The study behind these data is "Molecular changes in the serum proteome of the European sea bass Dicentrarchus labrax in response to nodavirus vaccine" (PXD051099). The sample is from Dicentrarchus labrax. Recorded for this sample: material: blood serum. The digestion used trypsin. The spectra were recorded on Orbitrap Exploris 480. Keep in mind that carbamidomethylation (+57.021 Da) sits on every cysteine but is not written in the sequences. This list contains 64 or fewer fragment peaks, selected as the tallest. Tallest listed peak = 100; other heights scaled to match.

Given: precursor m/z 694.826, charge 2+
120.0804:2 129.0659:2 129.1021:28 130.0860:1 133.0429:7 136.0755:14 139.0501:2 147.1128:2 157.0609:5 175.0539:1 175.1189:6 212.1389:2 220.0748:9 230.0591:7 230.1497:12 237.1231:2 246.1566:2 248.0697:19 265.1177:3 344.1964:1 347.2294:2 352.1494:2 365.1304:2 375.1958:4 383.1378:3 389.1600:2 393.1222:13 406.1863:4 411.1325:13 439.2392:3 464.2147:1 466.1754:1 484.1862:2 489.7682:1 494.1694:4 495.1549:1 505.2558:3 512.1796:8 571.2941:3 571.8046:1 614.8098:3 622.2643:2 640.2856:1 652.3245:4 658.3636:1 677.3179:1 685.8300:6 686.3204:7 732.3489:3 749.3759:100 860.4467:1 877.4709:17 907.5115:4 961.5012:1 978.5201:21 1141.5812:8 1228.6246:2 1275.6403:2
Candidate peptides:
  CSYTKPFVCAR [confident]
Chemical formula: C60H93N17O17S2 | Monoisotopic mass: 1387.6377 Da | Share of listed intensity explained: 81% | Cleavages seen: 10 of 10 | Source protein: C-type lectin domain-containing protein (LOC127363565, A0A8P4GFC2) | Location: 160-170 | Precursor neutral mass: 1387.637 Da | Peptide ends: one end was not made by the enzyme
Peak assignments: imm(F) (120.0804); a1 (133.0429); imm(Y) (136.0755); y1 (175.1189); internal TK-18 (212.1389); a2 (220.0748); b2-18 (230.0591); internal TK (230.1497); internal YT-28 (237.1231); y2 (246.1566); b2 (248.0697); internal YT (265.1177); internal PFV (344.1964); internal SYT (352.1494); y6^2+ (375.1958); a3 (383.1378); y3-17 (389.1600); b3-18 (393.1222); y3 (406.1863); b3 (411.1325); y7^2+ (439.2392); a4 (484.1862); y8^2+ (489.7682); b4-18 (494.1694); y4 (505.2558); b4 (512.1796); y9^2+ (571.2941); y10^2+ (614.8098); b5-18 (622.2643); y5 (652.3245); y6-17 (732.3489); y6 (749.3759); y7-17 (860.4467); y7 (877.4709); y8-17 (961.5012); y8 (978.5201); y9 (1141.5812); y10 (1228.6246)